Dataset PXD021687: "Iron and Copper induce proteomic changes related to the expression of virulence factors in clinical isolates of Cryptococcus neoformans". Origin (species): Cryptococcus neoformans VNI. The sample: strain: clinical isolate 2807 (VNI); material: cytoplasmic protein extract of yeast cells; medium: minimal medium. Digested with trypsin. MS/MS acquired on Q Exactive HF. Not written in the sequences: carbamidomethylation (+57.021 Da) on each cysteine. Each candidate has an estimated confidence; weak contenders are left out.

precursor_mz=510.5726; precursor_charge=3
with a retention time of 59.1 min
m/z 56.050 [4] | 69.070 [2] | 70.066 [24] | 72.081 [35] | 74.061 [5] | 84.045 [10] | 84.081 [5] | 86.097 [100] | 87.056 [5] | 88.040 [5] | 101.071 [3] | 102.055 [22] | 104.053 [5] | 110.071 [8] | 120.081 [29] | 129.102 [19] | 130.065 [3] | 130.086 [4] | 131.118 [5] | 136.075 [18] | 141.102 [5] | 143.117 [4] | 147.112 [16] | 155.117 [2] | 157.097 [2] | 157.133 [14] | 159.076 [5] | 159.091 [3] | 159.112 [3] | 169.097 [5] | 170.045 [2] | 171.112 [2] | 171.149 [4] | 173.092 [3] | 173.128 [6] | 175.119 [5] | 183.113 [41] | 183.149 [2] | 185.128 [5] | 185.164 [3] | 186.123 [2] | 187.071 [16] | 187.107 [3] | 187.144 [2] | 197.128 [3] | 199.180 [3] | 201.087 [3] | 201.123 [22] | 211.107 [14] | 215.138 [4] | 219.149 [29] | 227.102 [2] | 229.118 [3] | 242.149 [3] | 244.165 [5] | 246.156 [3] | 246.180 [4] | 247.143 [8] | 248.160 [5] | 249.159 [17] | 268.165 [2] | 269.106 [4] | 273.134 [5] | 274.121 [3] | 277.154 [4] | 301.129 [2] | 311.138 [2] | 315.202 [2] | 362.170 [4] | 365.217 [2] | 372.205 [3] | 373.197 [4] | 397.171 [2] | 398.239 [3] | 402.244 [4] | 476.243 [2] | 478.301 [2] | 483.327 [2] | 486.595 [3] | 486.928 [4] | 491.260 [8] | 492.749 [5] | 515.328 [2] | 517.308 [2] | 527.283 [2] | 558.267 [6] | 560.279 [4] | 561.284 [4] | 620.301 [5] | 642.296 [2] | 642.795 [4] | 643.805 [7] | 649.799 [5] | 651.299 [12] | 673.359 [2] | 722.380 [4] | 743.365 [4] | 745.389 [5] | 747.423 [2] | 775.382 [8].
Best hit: EVGEMHNIEGWTK
Estimated confidence: very strong, 99%
Next best: none in contention
Monoisotopic mass: 1528.6980 Da
Protein: Alpha-amylase (CNAG_03146, J9VPG5)
Position in protein: 196-208
Protein's organism: Cryptococcus neoformans
Peak labels: 86.097 [L/I immonium] | 72.081 [V immonium] | 102.055 [a1] | 201.123 [a2] | 129.102 [y1-H2O] | 147.112 [y1] | 211.107 [b2-H2O] | 651.299 [y11^2] | 84.045 [E-H2O immonium] | 491.260 [y4] | 110.071 [H immonium] | 558.267 [y9^2] | 84.081 [K-NH3 immonium] | 620.301 [y5] | 248.160 [y2] | 87.056 [N immonium] | 74.061 [y1^2] | 492.749 [y8^2] | 104.053 [M immonium] | 130.086 [y1-NH3] | 229.118 [b2] | 159.091 [W immonium] | 642.296 [y11-H2O^2] | 397.171 [b4-H2O]